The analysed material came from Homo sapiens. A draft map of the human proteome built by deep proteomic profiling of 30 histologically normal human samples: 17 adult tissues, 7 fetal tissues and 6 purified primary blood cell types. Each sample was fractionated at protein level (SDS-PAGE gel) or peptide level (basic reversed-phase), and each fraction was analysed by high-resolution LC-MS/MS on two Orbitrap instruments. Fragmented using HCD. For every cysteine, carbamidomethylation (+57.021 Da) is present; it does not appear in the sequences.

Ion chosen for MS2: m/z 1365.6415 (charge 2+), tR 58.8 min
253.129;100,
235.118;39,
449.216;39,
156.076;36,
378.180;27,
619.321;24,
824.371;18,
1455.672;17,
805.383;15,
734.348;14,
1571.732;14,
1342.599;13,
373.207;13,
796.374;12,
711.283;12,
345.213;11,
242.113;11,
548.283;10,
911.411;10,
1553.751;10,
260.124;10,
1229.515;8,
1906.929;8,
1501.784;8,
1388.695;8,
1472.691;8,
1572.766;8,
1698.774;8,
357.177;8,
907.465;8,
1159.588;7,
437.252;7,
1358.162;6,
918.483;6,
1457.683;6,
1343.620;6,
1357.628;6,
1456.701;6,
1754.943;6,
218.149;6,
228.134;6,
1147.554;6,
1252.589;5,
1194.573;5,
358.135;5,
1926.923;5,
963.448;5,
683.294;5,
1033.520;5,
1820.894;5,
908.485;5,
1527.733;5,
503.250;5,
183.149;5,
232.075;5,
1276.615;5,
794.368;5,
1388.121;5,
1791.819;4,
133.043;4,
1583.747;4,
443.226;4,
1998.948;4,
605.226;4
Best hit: GAVN[+0.9840]ACHLSCSALLQDNIADAVACAK, confident, 99%
Elemental formula: C111H184N34O40S3; Calculated monoisotopic mass: 2729.2571 Da; Precursor error: +4.1 ppm; Stretches of unproven order: G1-V3, A5-H7, C10-A12, A25-K26
Assigned peaks:
253.129;100 <n/a>,
235.118;39 <n/a>,
449.216;39 <y4>,
156.076;36 <n/a>,
378.180;27 <y3>,
619.321;24 <y6>,
824.371;18 <b8>,
1455.672;17 <b14>,
805.383;15 <y8>,
734.348;14 <y7>,
1571.732;14 <n/a>,
1342.599;13 <b13>,
373.207;13 <n/a>,
796.374;12 <a8>,
711.283;12 <b7>,
345.213;11 <n/a>,
242.113;11 <n/a>,
548.283;10 <y5>,
911.411;10 <b9>,
1553.751;10 <n/a>,
260.124;10 <n/a>,
1229.515;8 <b12>,
1906.929;8 <y18>,
1501.784;8 <y14>,
1388.695;8 <y13>,
1472.691;8 <n/a>,
1572.766;8 <n/a>,
1698.774;8 <b16>,
357.177;8 <internal LQD>,
907.465;8 <n/a>,
1159.588;7 <n/a>,
437.252;7 <n/a>,
1358.162;6 <n/a>,
918.483;6 <y9>,
1457.683;6 <n/a>,
1343.620;6 <n/a>,
1357.628;6 <n/a>,
1456.701;6 <n/a>,
1754.943;6 <n/a>,
218.149;6 <y2>,
228.134;6 <b3>,
1147.554;6 <y11>,
1252.589;5 <n/a>,
1194.573;5 <y22^2+>,
358.135;5 <internal QDN>,
1926.923;5 <n/a>,
963.448;5 <b18^2+>,
683.294;5 <a7>,
1033.520;5 <n/a>,
1820.894;5 <n/a>,
908.485;5 <n/a>,
1527.733;5 <n/a>,
503.250;5 <n/a>,
183.149;5 <n/a>,
232.075;5 <n/a>,
1276.615;5 <n/a>,
794.368;5 <n/a>,
1388.121;5 <n/a>,
1791.819;4 <n/a>,
133.043;4 <imm. C(cam)>,
1583.747;4 <b15>,
443.226;4 <n/a>,
1998.948;4 <n/a>,
605.226;4 <n/a>